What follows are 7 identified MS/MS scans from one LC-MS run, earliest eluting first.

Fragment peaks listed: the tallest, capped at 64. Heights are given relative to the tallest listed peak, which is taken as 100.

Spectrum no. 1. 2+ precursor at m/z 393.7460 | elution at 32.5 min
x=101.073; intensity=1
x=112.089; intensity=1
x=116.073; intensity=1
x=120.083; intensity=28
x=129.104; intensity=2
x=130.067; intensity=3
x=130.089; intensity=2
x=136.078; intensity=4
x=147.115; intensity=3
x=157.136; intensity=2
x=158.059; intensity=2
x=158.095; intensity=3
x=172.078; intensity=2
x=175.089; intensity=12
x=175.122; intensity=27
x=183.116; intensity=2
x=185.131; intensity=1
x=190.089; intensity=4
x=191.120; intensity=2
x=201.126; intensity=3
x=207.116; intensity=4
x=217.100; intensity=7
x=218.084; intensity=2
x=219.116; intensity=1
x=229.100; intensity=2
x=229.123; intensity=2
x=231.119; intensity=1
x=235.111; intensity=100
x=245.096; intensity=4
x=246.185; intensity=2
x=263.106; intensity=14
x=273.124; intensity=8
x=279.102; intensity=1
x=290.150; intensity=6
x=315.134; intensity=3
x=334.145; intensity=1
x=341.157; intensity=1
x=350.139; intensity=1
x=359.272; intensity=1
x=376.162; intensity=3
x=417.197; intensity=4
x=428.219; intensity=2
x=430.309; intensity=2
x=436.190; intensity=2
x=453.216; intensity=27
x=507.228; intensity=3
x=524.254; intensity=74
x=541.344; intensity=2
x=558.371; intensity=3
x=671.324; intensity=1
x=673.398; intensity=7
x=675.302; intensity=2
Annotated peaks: y1 +K = 147.115, y2 +V = 246.185, y3 +L = 359.272, y4 +A = 430.309, y5 +Q = 558.371, y6 +D = 673.398, b2 +LD = 229.123, b4 +QA = 428.219, y1-H2O = 129.104, y1-NH3 = 130.089, y5-NH3 = 541.344, a2 = 201.126, immonium Q = 101.073
Match: LDQALVK
Assignment confidence: high
Close rivals: none in contention
PTMs: none | Molecular formula: C35H63N9O11 | Calculated monoisotopic mass: 785.4647 Da | Matched intensity: 8% | Observed mass: 785.477 Da

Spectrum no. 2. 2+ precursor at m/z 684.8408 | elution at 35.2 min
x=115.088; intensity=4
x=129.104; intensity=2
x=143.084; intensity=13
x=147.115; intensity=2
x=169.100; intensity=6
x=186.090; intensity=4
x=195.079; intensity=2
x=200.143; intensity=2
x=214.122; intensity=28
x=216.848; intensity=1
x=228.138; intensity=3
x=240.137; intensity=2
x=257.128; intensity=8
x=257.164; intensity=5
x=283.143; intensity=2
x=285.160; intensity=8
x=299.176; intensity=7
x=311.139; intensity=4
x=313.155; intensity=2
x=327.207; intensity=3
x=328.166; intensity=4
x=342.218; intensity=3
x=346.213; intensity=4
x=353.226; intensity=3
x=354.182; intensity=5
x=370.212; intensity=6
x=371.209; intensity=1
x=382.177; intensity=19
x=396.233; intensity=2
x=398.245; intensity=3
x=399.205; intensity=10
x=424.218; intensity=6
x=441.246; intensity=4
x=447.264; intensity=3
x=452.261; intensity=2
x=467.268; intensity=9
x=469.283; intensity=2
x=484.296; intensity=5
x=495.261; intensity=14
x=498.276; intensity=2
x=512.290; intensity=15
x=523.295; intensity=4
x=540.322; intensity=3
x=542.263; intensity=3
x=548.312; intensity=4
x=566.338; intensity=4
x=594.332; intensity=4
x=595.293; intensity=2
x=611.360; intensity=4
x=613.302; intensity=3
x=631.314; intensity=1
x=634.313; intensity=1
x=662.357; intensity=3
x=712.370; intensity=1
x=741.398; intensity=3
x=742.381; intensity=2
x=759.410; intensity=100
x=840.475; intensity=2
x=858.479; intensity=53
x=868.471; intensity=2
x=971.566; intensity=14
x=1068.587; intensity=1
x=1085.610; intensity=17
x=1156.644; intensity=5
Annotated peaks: y1 +K = 147.115, y9^2 = 542.263, y11^2 +PS = 634.313
Match: TPSQNAQAYFNK
Assignment confidence: high
Close rivals: none in contention
PTMs: none | Molecular formula: C60H89N17O20 | Calculated monoisotopic mass: 1367.6470 Da | Matched intensity: 1% | Observed mass: 1367.667 Da

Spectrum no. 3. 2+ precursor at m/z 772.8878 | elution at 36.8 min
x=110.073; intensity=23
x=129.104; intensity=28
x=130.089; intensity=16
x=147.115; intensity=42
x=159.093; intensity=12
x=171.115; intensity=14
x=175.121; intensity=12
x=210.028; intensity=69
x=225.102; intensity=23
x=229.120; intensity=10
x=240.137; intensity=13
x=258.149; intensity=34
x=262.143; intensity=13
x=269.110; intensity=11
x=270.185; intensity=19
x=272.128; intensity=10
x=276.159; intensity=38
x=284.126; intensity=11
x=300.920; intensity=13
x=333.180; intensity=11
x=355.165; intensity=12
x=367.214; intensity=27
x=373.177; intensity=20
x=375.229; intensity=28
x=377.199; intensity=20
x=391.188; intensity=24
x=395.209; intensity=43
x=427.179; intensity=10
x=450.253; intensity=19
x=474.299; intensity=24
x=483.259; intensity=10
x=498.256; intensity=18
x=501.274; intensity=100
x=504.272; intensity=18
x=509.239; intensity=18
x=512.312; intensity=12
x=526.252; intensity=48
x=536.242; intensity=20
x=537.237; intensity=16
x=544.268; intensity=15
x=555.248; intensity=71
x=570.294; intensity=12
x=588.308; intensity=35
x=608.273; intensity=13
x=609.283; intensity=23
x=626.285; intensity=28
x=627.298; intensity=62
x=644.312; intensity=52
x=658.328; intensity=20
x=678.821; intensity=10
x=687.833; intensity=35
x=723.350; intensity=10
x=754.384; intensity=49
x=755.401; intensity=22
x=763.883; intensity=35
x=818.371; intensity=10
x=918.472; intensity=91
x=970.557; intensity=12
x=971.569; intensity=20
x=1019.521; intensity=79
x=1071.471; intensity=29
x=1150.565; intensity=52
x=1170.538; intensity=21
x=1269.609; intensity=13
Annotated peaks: y1 +K = 147.115, y2 +E = 276.159, y3 +V = 375.229, y4 +V = 474.299, y8 = 918.472, y9 +T = 1019.521, y10 +M = 1150.565, y11^2 +H = 644.312, y12^2 +S = 687.833, y13^2 +A = 723.350, b2 +VA = 171.115, b3 +S = 258.149, b4 +H = 395.209, b5 +M = 526.252, b6 +T = 627.298, b10 = 1071.471, b10^2 = 536.242, b11 +V = 1170.538, b12 +V = 1269.609, y1-H2O = 129.104, y1-NH3 = 130.089, y12-H2O^2 = 678.821, b3-H2O = 240.137, b4-H2O = 377.199, b6-H2O = 609.283, a4 = 367.214, a5 = 498.256, precursor-H2O^2 = 763.883, int(SH) = 225.102, int(VE) = 229.120, int(HM) = 269.110, int(ASHM) = 427.179, immonium H = 110.073
Match: VASHMTPMTDVVEK
Assignment confidence: very high
Close rivals: none in contention
PTMs: none | Molecular formula: C65H109N17O22S2 | Calculated monoisotopic mass: 1543.7375 Da | Matched intensity: 58% | Observed mass: 1543.761 Da

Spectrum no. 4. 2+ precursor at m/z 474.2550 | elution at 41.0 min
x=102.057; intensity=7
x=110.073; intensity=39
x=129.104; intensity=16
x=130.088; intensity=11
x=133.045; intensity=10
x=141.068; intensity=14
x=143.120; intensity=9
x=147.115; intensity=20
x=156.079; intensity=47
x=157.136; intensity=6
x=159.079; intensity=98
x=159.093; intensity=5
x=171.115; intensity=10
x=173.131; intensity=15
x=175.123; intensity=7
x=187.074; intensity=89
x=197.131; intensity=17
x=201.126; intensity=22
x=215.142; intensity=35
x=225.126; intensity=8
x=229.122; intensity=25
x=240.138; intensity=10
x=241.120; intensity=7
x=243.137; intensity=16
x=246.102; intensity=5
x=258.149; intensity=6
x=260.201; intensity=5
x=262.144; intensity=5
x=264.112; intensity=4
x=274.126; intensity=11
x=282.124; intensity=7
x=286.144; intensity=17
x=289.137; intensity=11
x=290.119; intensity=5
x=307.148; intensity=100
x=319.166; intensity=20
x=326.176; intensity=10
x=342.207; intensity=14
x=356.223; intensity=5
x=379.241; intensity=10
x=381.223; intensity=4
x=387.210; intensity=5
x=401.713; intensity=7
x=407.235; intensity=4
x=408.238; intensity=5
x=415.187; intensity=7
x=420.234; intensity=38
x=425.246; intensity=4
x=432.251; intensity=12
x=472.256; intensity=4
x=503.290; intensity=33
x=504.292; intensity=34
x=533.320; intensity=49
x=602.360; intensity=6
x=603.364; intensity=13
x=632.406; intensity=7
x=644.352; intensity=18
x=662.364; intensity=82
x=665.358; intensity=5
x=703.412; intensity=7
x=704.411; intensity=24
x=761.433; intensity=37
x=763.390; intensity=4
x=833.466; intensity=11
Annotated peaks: y1 +K = 147.115, y2 +C(+57.02) = 307.148, y3 +I = 420.234, y4 +L = 533.320, y5 +E = 662.364, y6 +V = 761.433, y6^2 = 381.223, b2 +DA = 187.074, b3 +V = 286.144, b4 +E = 415.187, y1-H2O = 129.104, y1-NH3 = 130.088, y2-H2O = 289.137, y2-NH3 = 290.119, y5-H2O = 644.352, a2 = 159.079, a3 = 258.149, int(AV-CO) = 143.120, int(AV) = 171.115, int(VE-CO) = 201.126, int(VE) = 229.122, int(IC(+57.02)) = 274.126, int(VEL) = 342.207, int(ELI) = 356.223, int(LIC(+57.02)) = 387.210, immonium E = 102.057, immonium C(cam) = 133.045
Match: DAVELIC(+57.02)K
Assignment confidence: very high
Close rivals: none in contention
PTMs: carbamidomethylation on C7 | Molecular formula: C40H70N10O14S | Calculated monoisotopic mass: 946.4794 Da | Matched intensity: 61% | Observed mass: 946.495 Da
Likely also present: ELTVALGDK, charge 2, m/z 473.27; its peaks: b2 = 243.137, y2 = 262.144, y3 = 319.166, y4 = 432.251, y5 = 503.290, y6 = 602.360, y7 = 703.412

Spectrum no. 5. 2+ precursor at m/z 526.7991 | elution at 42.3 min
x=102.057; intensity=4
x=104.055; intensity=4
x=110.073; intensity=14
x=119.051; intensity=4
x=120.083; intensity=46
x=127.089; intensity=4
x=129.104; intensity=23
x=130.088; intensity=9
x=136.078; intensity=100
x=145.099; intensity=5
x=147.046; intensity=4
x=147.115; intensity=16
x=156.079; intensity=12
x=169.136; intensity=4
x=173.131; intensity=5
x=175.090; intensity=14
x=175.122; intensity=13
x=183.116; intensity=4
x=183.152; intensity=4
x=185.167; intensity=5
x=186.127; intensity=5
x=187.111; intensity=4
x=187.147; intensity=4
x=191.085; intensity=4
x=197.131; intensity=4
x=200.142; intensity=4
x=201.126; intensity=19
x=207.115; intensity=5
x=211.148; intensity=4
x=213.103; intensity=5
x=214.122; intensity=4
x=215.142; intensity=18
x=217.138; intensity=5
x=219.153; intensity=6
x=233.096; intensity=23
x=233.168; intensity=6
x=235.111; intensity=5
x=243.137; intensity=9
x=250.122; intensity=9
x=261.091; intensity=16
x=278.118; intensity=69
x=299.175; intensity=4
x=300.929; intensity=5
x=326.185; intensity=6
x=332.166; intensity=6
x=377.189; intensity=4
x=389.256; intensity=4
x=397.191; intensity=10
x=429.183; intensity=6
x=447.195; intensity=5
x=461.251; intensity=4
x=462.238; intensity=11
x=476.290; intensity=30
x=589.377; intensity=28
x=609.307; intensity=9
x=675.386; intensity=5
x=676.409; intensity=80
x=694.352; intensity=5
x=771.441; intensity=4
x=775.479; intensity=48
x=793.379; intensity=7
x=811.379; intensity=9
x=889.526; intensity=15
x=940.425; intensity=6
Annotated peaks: y1 +R = 175.122, y3 +TI = 389.256, y4 +S = 476.290, y5 +I = 589.377, y6 +S = 676.409, y7 +V = 775.479, y8 +N = 889.526, b2 +YN = 278.118, b3 +V = 377.189, b2-NH3 = 261.091, b4-NH3 = 447.195, a2 = 250.122, int(SI-CO) = 173.131, int(SI-H2O) = 183.116, int(NV-CO) = 186.127, int(VS) = 187.111, int(TI-CO) = 187.147, int(TI-H2O) = 197.131, int(SI) = 201.126, int(NV) = 214.122, int(TI) = 215.142, immonium Y = 136.078
Match: YNVSISTIR
Assignment confidence: very high
Close rivals: none in contention
PTMs: none | Molecular formula: C46H77N13O15 | Calculated monoisotopic mass: 1051.5662 Da | Matched intensity: 59% | Observed mass: 1051.584 Da

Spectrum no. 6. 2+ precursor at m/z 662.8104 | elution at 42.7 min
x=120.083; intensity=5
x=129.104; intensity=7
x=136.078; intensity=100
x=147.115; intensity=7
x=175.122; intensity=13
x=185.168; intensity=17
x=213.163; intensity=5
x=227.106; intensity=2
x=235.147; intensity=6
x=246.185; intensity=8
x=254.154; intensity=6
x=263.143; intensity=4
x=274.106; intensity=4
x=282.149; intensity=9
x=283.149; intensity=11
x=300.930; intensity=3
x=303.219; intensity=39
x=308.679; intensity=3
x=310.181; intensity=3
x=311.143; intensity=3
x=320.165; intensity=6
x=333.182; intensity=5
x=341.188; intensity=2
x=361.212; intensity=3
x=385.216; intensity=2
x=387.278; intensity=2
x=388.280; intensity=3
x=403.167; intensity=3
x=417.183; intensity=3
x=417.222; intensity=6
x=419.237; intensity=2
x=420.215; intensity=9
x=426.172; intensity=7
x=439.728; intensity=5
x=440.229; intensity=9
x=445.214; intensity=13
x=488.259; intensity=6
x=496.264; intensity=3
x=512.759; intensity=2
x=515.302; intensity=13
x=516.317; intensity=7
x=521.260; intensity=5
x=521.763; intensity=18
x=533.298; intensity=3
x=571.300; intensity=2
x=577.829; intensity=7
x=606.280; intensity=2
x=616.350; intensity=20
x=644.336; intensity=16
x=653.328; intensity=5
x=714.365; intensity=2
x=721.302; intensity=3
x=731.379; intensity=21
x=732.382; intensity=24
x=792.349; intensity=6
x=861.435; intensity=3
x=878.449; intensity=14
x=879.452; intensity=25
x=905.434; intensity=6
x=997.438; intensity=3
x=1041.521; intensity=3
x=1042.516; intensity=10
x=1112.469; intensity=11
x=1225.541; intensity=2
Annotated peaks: y1 +K = 147.115, y2 +Y = 310.181, y3 +W = 496.264, y7 = 997.438, y8 +D = 1112.469, b2 +VL = 213.163, y1-H2O = 129.104, a2 = 185.168, immonium Y = 136.078
Match: VLDEENEWYK
Assignment confidence: high
Close rivals: none in contention
PTMs: none | Molecular formula: C60H85N13O21 | Calculated monoisotopic mass: 1323.5983 Da | Matched intensity: 27% | Observed mass: 1323.606 Da
Likely also present: GVYVLADSGEGEK, charge 2, m/z 662.34; its peaks: b3 = 320.165, y3 = 333.182, b4 = 419.237, y6 = 606.280, y8 = 792.349, y9 = 905.434

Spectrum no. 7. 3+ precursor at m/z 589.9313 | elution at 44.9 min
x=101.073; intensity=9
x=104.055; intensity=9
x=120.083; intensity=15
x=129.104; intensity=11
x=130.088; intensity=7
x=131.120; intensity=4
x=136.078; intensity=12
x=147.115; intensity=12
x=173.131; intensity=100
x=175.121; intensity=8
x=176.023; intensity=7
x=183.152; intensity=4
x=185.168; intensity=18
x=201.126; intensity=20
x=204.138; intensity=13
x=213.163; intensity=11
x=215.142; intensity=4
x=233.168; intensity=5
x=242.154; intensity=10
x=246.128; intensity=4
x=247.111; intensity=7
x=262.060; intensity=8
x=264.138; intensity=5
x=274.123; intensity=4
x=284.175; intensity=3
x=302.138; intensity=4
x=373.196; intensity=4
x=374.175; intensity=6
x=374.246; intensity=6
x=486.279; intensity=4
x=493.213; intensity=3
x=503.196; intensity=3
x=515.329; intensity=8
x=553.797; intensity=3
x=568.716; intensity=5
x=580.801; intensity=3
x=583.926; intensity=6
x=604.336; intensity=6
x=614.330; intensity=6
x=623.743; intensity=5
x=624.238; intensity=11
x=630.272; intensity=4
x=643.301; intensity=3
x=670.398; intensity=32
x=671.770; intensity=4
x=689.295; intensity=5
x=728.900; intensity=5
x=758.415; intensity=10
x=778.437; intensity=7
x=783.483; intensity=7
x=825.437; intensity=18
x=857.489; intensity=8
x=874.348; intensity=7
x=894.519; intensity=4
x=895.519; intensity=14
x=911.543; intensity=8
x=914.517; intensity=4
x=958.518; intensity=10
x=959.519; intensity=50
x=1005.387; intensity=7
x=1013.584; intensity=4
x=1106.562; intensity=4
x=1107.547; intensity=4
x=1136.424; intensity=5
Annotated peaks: y1 +K = 147.115, y4 +C(+57.02)AD = 493.213, y4^2 = 247.111, y5 +H = 630.272, y7 +ED = 874.348, y8 +M = 1005.387, y8^2 = 503.196, y9 +M = 1136.424, y9^2 = 568.716, y11^2 +LQ = 689.295, y1-H2O = 129.104, y1-NH3 = 130.088, y10-H2O^2 = 623.743, y10-NH3^2 = 624.238, b2-H2O = 274.123, b3-H2O = 373.196, b3-NH3 = 374.175, b4-H2O = 486.279, b5-H2O = 614.330, a1 = 101.073, a2 = 264.138, precursor-H2O^3 = 583.926, immonium M = 104.055, immonium Y = 136.078
Match: QYVLQMMEDHC(+57.02)ADK
Assignment confidence: very high
Close rivals: none in contention
PTMs: carbamidomethylation on C11 | Molecular formula: C73H114N20O25S3 | Calculated monoisotopic mass: 1766.7426 Da | Matched intensity: 26% | Observed mass: 1766.772 Da

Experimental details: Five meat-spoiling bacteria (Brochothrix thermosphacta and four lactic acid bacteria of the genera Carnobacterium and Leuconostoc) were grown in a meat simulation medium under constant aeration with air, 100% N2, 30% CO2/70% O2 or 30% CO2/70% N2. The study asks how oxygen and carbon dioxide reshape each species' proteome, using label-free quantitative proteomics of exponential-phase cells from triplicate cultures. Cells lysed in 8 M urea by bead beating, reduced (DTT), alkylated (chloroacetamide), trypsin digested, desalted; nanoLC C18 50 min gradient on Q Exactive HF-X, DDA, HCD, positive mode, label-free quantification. Conditions of this sample: material: bacterial cells; medium: meat simulation medium; time: exponential growth phase. Digestion protease: trypsin. The fragmentation method was HCD, and the measurements were made on Q Exactive HF-X.